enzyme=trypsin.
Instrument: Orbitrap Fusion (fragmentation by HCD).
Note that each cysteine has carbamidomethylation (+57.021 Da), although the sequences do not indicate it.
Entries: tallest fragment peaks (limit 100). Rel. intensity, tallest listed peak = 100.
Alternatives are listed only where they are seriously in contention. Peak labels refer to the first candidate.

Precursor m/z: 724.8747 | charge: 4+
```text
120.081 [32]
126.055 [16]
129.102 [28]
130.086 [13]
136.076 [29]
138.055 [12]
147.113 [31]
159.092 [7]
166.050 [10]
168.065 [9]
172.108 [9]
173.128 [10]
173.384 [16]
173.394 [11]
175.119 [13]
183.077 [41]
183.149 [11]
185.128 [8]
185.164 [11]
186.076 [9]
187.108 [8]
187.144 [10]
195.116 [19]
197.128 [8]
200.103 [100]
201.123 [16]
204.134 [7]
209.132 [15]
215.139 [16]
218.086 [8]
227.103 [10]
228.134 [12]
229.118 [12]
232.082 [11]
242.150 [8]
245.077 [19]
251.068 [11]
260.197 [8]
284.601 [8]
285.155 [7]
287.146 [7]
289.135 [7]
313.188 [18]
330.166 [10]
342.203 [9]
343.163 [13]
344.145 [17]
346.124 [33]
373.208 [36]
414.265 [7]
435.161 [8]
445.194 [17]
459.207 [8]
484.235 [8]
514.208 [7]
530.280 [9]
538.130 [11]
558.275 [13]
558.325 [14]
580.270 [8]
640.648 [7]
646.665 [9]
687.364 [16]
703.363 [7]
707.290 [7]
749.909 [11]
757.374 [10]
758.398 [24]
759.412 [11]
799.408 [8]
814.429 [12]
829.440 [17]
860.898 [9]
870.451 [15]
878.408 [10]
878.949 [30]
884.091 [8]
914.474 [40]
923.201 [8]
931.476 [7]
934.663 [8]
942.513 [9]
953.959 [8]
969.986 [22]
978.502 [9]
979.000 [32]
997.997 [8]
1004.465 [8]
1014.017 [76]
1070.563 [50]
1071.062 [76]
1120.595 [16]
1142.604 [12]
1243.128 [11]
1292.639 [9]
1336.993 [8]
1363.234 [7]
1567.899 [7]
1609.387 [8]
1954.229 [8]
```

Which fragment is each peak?
147.11: y1 +K; 373.21: y3 +PE; 187.11: y3^2+; 558.33: y5 +GK; 687.36: y6 +E; 758.40: y7 +A; 829.44: y8 +A; 942.51: y9 +L; 1142.60: y11 +AE; 749.91: y14^2+ +DIK; 814.43: y15^2+ +E; 878.95: y16^2+ +E; 914.47: y17^2+ +A; 978.50: y18^2+ +Q; 1014.02: y19^2+ +A; 1070.56: y20^2+ +I; 1292.64: y24^2+; 200.10: b2 +AQ; 313.19: b3 +L; 757.37: b7; 870.45: b8 +I; 129.10: y1-H2O; 130.09: y1-NH3; 242.15: y4-H2O^2+; 969.99: y18-NH3^2+; 183.08: b2-NH3; 172.11: a2; 185.13: int. IA; 187.14: int. LT-CO; 197.13: int. LT-H2O; 201.12: int. EV-CO; 215.14: int. LT; 227.10: int. PE; 229.12: int. EV; 245.08: int. DE; 330.17: int. LTD; 342.20: int. EVI; 344.15: int. DEV; 346.12: int. TDE; 445.19: int. TDEV; 459.21: int. LTDE; 1071.06: y20^2+ isotope

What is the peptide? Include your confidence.
AQLTDEVIAQAEEDIKAELAAEGKPEK (secure)